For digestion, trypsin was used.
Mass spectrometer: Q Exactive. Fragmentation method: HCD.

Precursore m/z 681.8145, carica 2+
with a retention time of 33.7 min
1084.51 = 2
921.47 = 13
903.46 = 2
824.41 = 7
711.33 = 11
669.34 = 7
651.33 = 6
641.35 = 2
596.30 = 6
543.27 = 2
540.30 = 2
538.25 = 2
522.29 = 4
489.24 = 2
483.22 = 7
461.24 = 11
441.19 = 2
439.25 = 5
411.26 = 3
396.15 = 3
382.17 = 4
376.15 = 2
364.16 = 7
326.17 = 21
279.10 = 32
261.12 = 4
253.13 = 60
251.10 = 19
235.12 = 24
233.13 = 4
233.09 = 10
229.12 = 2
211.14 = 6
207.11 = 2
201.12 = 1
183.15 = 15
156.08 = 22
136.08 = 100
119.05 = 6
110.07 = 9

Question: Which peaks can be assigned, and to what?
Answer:
  156.08 y1 +H
  253.13 y2 +P
  382.17 y3 +E
  483.22 y4 +T
  596.30 y5 +L
  711.33 y6 +D
  824.41 y7 +L
  921.47 y8 +P
  461.24 y8++
  279.10 b2 +YD
  235.12 y2-H2O
  364.16 y3-H2O
  903.46 y8-H2O
  251.10 a2
  183.15 internal-PL-CO
  201.12 internal-LD-CO
  211.14 internal-PL
  229.12 internal-LD
  233.13 internal-YP-CO
  261.12 internal-YP
  326.17 internal-PLD
  376.15 internal-DYP
  439.25 internal-PLDL
  489.24 internal-DYPL
  540.30 internal-PLDLT
  669.34 internal-PLDLTE
  110.07 H immonium
  136.08 Y immonium

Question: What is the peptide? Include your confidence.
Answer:
1) YDYPLDLTEPH (confidence 0.99)

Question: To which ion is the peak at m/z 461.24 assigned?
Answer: The ion y8++ gives the peak at m/z 461.24; it corresponds to the last 8 residues (PLDLTEPH), charge 2+.

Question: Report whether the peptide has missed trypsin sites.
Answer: Count: 0.

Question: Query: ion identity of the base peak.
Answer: m/z 136.08 corresponds to Y immonium, i.e. the immonium ion of tyrosine.

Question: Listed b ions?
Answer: b2.